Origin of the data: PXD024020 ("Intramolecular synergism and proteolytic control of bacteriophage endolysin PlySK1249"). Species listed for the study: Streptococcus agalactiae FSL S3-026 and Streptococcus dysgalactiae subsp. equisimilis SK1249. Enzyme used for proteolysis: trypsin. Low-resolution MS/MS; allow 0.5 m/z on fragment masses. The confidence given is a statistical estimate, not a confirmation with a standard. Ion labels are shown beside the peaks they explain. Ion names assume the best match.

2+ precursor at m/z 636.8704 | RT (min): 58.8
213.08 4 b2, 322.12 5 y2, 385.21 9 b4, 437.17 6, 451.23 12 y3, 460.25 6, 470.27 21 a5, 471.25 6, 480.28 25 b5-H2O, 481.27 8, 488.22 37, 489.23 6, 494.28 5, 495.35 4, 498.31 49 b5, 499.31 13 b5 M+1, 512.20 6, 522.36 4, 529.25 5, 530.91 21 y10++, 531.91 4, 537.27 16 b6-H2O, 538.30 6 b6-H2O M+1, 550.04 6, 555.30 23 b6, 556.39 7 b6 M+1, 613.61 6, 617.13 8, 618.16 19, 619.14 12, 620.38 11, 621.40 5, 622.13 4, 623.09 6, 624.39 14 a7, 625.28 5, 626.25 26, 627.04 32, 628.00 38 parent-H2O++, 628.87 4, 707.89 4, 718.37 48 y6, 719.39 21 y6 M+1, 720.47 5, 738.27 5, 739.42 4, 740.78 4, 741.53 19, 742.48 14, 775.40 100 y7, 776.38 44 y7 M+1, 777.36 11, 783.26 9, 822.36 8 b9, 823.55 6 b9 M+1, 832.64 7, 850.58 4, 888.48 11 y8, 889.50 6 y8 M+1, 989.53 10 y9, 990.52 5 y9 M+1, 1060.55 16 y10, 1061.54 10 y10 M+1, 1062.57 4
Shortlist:
#1 IVATLGPAVEFR | 99%
Modifications: none; Elemental formula: C59H97N15O16; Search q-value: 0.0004; Protein: Pyruvate kinase (pyk, A0A0E1EMP6); Position in protein: 7-18; Order taken from the database: I1-V2, P7-V9, F11-R12